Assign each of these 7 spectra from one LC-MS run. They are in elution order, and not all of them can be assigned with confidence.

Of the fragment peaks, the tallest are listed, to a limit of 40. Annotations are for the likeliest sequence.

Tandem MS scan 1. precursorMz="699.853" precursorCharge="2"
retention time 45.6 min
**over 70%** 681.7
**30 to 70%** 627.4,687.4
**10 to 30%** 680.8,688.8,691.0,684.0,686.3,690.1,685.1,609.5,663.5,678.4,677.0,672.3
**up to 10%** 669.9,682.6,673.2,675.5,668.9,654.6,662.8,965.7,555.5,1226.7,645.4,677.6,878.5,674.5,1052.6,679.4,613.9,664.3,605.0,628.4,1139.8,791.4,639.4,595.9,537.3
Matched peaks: 613.9 is y12²⁺, 678.4 is y6, 679.4 is y6 13C, 691.0 is parent-H2O²⁺, 791.4 is y7, 878.5 is y8, 965.7 is y9, 1139.8 is y11, 1226.7 is y12
Suggested sequence: TASSSSSIETTVTK
Assignment confidence: 0.90
Formula: C56H99N15O26
Bond coverage: 6 of 13

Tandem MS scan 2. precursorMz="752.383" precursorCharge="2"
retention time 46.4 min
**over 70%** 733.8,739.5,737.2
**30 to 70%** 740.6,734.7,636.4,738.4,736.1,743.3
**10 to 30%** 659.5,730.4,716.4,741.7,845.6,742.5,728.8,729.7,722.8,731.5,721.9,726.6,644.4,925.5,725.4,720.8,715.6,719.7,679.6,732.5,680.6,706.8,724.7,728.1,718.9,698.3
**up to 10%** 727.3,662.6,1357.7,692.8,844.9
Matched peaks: no ion series assigned
Suggested sequence: unidentified

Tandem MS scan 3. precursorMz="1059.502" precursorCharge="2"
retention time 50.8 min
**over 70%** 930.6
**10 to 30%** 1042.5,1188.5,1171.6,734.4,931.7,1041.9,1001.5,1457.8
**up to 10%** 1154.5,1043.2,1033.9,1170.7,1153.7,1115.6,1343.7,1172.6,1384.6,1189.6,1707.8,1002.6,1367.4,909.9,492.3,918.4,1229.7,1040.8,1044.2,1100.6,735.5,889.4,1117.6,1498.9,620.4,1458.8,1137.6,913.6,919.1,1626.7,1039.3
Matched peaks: 913.6 is b8-H2O, 1100.6 is y10, 1170.7 is y11-NH3, 1343.7 is b12, 1457.8 is b13, 1458.8 is b13 13C
Suggested sequence: (ac)-MGDLTEELSIPDNAQDLSK
Assignment confidence: 0.45

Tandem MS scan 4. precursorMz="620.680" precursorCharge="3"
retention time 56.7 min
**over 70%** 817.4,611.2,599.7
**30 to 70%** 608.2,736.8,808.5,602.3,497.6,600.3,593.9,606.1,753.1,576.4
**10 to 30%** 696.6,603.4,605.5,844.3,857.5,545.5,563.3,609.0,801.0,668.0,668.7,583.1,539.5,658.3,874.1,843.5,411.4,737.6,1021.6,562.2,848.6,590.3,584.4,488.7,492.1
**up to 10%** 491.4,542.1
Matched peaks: 542.1 is y9²⁺, 545.5 is y14³⁺, 583.1 is y15³⁺, 599.7 is y10²⁺, 668.0 is y11²⁺, 696.6 is y12²⁺, 753.1 is y13²⁺, 801.0 is b14²⁺, 817.4 is y14²⁺, 848.6 is b15-H2O²⁺, 857.5 is b15²⁺, 874.1 is y15²⁺, 1021.6 is b9
Suggested sequence: IIELGHDKDEHTIVIK
Assignment confidence: 0.99
Formula: C83H138N22O26
Bond coverage: 10 of 15

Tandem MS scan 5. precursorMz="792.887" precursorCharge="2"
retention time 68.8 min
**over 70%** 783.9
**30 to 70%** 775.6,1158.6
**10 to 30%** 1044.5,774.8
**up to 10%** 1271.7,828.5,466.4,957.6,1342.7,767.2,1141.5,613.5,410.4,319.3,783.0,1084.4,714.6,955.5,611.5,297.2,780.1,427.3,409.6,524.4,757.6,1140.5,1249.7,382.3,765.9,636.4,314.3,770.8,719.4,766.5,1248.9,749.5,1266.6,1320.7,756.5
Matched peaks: 297.2 is b3-NH3, 319.3 is y3, 410.4 is b4-NH3, 427.3 is b4, 466.4 is y4, 524.4 is b5-NH3, 611.5 is b6-NH3, 613.5 is y5, 714.6 is y6, 783.9 is parent-H2O²⁺, 828.5 is y7, 955.5 is b9-NH3, 957.6 is y8, 1044.5 is y9, 1140.5 is y10-H2O, 1141.5 is y10-NH3, 1158.6 is y10, 1266.6 is b11, 1271.7 is y11, 1342.7 is y12
Suggested sequence: QNAINSENTFFATK
Assignment confidence: 0.99
Formula: C69H105N19O24
Bond coverage: 10 of 13

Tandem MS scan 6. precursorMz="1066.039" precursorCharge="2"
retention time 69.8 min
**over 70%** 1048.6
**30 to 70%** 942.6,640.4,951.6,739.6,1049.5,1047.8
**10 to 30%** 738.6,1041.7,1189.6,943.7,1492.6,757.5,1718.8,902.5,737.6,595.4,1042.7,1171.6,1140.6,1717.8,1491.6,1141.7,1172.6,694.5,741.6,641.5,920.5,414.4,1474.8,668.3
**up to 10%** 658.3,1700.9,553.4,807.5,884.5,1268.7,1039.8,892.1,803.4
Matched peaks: 414.4 is y4, 640.4 is y6, 641.5 is y6 13C, 658.3 is b7-NH3, 741.6 is y7, 757.5 is y16²⁺, 902.5 is b10-H2O, 920.5 is b10, 942.6 is y9, 943.7 is y9 13C, 1041.7 is y10, 1042.7 is y10 13C, 1140.6 is y11, 1141.7 is y11 13C, 1171.6 is b13-H2O, 1189.6 is b13, 1268.7 is y13, 1491.6 is b16, 1700.9 is b18-NH3, 1717.8 is b18, 1718.8 is b18 13C
Suggested sequence: SIMNATGTSGAVVSNTPEPGLK
Assignment confidence: 0.90
Formula: C89H151N25O33S
Bond coverage: 9 of 21

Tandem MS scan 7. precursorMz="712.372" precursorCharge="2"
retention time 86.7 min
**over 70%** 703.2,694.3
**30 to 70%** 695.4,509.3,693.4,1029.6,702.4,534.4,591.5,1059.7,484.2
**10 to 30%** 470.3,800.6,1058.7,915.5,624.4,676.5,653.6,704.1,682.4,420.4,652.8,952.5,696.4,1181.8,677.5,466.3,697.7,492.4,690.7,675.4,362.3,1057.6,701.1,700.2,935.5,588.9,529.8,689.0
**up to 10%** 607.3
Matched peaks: no ion series assigned
Suggested sequence: none found

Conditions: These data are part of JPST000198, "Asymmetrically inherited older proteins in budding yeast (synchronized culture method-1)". Taxon: Saccharomyces cerevisiae. The study looks for older proteins that are asymmetrically kept by budding yeast mother cells during division. Cells were synchronized in G1 with alpha-factor mating pheromone, then grown through one cycle while newly made proteins were labelled with a stable isotope amino acid. Mother and daughter cells were then separated and analysed in three datasets, each split into fractions. Experimental condition: material: mother cells; treatment: alpha-factor synchronization; time: one cell cycle after G1 release; fraction: fraction 10. Digest: trypsin. Which instrument? LTQ Orbitrap. Low-resolution MS/MS; allow 0.5 m/z on fragment masses.